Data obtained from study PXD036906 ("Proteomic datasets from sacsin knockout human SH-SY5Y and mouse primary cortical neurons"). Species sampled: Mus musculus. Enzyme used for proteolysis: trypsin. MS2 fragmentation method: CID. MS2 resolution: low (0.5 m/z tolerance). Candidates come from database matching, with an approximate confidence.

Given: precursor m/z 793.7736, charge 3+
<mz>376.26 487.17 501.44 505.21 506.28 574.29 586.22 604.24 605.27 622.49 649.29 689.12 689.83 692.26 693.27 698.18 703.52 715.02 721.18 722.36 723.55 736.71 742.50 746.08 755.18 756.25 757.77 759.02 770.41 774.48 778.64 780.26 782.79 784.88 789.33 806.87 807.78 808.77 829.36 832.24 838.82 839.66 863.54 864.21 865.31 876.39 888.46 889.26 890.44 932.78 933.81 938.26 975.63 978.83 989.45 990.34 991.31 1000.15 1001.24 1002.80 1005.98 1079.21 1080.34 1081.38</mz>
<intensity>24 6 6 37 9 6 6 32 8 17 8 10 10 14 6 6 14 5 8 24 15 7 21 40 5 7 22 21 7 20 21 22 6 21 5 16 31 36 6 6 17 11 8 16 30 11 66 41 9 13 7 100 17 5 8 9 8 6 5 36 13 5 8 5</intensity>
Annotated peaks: 376.26 -> y1 +K[TMT6plex]; 505.21 -> y2 +E; 604.24 -> y3 +V; 703.52 -> y4 +V; 832.24 -> y5 +E; 574.29 -> b4; 721.18 -> b5 +F; 689.12 -> b11++; 746.08 -> b12++ +I; 774.48 -> b13++ +G; 838.82 -> b14++ +E; 888.46 -> b15++ +V; 938.26 -> b16++ +V; 487.17 -> y2-H2O; 586.22 -> y3-H2O; 1002.80 -> b17++ or y7; 506.28 -> y2 13C; 605.27 -> y3 13C
Possible peptides:
* [TMT6plex]-SSGIFPSETLEIGEVVEK[TMT6plex] [confident, 99%]
PTMs: a TMT 6/10/11-plex tag on the N-terminus and a TMT 6/10/11-plex tag on K18; Molecular formula: C101[13C]8H177N21[15N]2O35; Theoretical neutral mass: 2378.2987 Da; Explained intensity: 42%; Cleavages seen: 9 of 17; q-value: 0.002